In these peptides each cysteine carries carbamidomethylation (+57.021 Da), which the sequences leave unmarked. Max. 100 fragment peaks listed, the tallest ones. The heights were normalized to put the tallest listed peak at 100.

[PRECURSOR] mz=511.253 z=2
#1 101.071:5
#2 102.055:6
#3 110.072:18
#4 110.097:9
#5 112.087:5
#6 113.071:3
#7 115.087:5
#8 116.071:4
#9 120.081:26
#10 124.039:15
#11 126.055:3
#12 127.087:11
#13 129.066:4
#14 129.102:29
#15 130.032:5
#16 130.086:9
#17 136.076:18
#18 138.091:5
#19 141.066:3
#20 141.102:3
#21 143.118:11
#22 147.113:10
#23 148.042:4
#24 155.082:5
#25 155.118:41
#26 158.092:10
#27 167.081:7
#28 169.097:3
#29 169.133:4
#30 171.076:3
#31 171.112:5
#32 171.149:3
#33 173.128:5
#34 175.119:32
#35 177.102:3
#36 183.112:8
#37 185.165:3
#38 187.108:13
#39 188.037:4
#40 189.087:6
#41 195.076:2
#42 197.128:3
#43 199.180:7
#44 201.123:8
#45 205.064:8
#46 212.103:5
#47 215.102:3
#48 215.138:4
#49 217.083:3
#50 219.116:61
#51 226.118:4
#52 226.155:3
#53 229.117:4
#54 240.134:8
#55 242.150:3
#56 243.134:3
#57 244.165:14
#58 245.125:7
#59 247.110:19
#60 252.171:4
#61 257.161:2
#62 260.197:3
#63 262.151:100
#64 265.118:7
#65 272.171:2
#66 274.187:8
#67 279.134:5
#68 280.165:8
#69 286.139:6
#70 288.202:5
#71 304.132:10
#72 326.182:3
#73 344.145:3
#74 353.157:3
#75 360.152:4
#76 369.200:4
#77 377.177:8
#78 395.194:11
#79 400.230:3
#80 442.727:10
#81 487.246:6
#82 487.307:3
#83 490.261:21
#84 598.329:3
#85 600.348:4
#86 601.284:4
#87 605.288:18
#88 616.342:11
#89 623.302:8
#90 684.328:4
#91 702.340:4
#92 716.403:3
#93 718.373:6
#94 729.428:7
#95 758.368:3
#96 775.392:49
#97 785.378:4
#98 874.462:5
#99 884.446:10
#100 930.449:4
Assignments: 175.12 y1 +R, 262.15 y2 +S, 377.18 y3 +D, 490.26 y4 +I, 605.29 y5 +D, 718.37 y6 +L, 775.39 y7 +G, 874.46 y8 +V, 247.11 b2 +M(ox)V, 304.13 b3 +G, 158.09 y1-17, 245.13 y2-17, 360.15 y3-17, 758.37 y7-17, 183.11 b2-64, 240.13 b3-64, 219.12 a2, 286.14 int GLD, 344.15 int DID, 112.09 immonium R-17
Likeliest peptide: M(ox)VGLDIDSR
Confidence: confident
Also possible: none
Species: Homo sapiens; Residues whose order the peaks leave open: none

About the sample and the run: The sample was prepared from Homo sapiens. The sample: material: primary fibroblasts; treatment: untreated control; extract: nuclear protein fraction; method: LC-MS/MS Q Exactive, data-dependent, label-free. Protease for the digest: trypsin. Tandem mass spectra were obtained by HCD.